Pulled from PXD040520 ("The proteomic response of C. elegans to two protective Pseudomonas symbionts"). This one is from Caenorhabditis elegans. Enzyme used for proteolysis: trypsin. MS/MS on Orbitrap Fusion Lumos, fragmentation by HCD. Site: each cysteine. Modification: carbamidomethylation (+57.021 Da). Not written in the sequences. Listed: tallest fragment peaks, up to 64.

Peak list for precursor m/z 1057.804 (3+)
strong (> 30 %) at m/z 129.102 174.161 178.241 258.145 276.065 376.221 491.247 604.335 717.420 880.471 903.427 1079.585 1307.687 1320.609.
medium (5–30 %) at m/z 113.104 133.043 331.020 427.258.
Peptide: SGICDENENM(+15.99)VTM(+15.99)HDVLDAQYLLDTQK
Probability correct: 0.90
Other candidates: none
Calculated monoisotopic mass: 3170.3842 Da
Share of listed intensity explained: 66%
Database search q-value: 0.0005
Protein match: Putative H/ACA ribonucleoprotein complex subunit 4 (dkc-1, O17919)
What each peak is: 376.221 y3+, 491.247 y4+, 604.335 y5+, 717.420 y6+, 880.471 y7+, 1079.585 y9+, 1307.687 y11+, 903.427 y15++, 258.145 b3+, 129.102 y1-H2O+, 276.065 int CD, 133.043 immonium C(cam)